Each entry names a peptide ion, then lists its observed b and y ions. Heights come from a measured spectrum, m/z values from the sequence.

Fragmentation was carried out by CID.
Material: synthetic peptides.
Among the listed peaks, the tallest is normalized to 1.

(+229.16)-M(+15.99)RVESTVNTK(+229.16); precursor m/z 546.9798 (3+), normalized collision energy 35
267.1570 [0.093] [b2++]
316.6912 [0.116] [b3++]
376.2757 [0.791] [y1]
377.2056 [0.163] [b1]
381.2125 [0.442] [b4++]
424.7285 [0.116] [b5++]
439.7609 [0.047] [y6++]
475.2523 [0.256] [b6++]
477.3234 [0.372] [y2]
504.2822 [0.186] [y7++]
524.7866 [1.000] [b7++]
533.3067 [0.163] [b2]
581.8080 [0.279] [b8++]
591.3663 [1.000] [y3]
632.3751 [0.744] [b3]
690.4348 [0.209] [y4]
791.4824 [0.093] [y5]
878.5145 [0.279] [y6]
949.4974 [0.070] [b6]
1048.5658 [0.023] [b7]

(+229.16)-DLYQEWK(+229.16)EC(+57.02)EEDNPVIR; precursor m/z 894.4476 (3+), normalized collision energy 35
345.1971 [0.070] [b1]
458.2812 [0.050] [b2]
484.3242 [0.050] [y4]
598.3671 [0.480] [y5]
621.3445 [0.050] [b3]
711.3951 [0.130] [b7++]
713.3940 [0.050] [y6]
749.4031 [0.070] [b4]
775.9164 [0.090] [b8++]
809.4088 [0.050] [y11++]
842.4366 [0.100] [y7]
855.9317 [0.060] [b9++]
878.4457 [0.100] [b5]
902.4485 [0.120] [y12++]
920.4530 [0.070] [b10++]
966.9698 [0.040] [y13++]
971.4792 [0.050] [y8]
984.9743 [0.100] [b11++]
1030.9990 [0.020] [y14++]
1042.4878 [1.000] [b12++]
1064.5250 [0.030] [b6]
1099.5093 [0.290] [b13++]
1112.5308 [0.080] [y15++]
1131.5099 [0.060] [y9]
1148.0356 [0.040] [b14++]
1169.0728 [0.140] [y16++]
1197.5698 [0.100] [b15++]
1254.1118 [0.080] [b16++]
1260.5525 [0.050] [y10]

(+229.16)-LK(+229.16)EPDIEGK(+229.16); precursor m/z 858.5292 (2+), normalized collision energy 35
343.2543 [0.050] [b1]
376.2757 [0.060] [y1]
433.2972 [0.420] [y2]
521.3209 [0.100] [b5++]
562.3398 [0.100] [y3]
642.3842 [0.070] [b7++]
670.8950 [0.010] [b8++]
675.4238 [0.990] [y4]
687.4056 [0.220] [y8++]
700.5121 [0.270] [b2]
790.4508 [0.030] [y5]
829.5547 [0.660] [b3]
887.5035 [0.660] [y6]
926.6075 [0.020] [b4]
1016.5461 [0.140] [y7]
1041.6345 [1.000] [b5]
1154.7185 [0.080] [b6]
1283.7611 [0.340] [b7]
1340.7826 [0.060] [b8]
1373.8041 [0.110] [y8]

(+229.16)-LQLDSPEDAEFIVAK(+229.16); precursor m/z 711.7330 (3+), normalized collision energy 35
376.2757 [0.739] [y1]
403.7705 [0.022] [y5++]
447.3128 [1.000] [y2]
471.3128 [0.022] [b2]
546.3813 [0.739] [y3]
659.4653 [0.217] [y4]
674.3715 [0.022] [y10++]
699.4238 [0.065] [b4]
786.4559 [0.087] [b5]
806.5338 [0.065] [y5]
1012.5513 [0.022] [b7]
1127.5781 [0.022] [b8]
1198.6154 [0.022] [b9]
1327.6578 [0.065] [b10]

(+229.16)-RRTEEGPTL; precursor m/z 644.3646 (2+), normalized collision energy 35
330.2024 [0.030] [y3]
387.2238 [0.300] [y4]
451.7325 [1.000] [y8++]
479.7670 [0.130] [b6++]
516.2664 [0.090] [y5]
528.2934 [0.080] [b7++]
542.3724 [0.080] [b2]
578.8173 [0.710] [b8++]
746.3567 [0.040] [y7]
772.4627 [0.050] [b4]
901.5053 [0.050] [b5]
902.4578 [0.110] [y8]

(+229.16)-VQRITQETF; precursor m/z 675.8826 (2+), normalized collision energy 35
267.1339 [0.060] [y2]
329.2386 [0.110] [b1]
363.7448 [0.020] [b4++]
396.1765 [0.010] [y3]
414.2687 [0.050] [b5++]
447.7376 [0.010] [y7++]
457.2972 [0.080] [b2]
478.2979 [0.180] [b6++]
511.7669 [0.020] [y8++]
524.2351 [0.010] [y4]
542.8193 [1.000] [b7++]
593.3431 [0.620] [b8++]
613.3983 [0.080] [b3]
625.2828 [0.020] [y5]
726.4824 [0.050] [b4]
827.5300 [0.080] [b5]
894.4680 [0.070] [y7]
955.5886 [0.100] [b6]
1022.5266 [0.170] [y8]
1084.6312 [0.120] [b7]
1185.6790 [0.020] [b8]

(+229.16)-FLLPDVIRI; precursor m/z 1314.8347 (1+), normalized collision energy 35
377.2386 [0.110] [b1]
401.2871 [0.020] [y3]
490.3227 [0.530] [b2]
500.3555 [0.870] [y4]
603.4067 [1.000] [b3]
615.3824 [0.020] [y5]
700.4595 [0.020] [b4]
712.4352 [0.270] [y6]
815.4865 [0.930] [b5]
825.5193 [0.140] [y7]
914.5549 [0.510] [b6]
938.6033 [0.100] [y8]
1027.6389 [0.470] [b7]
1183.7400 [0.770] [b8]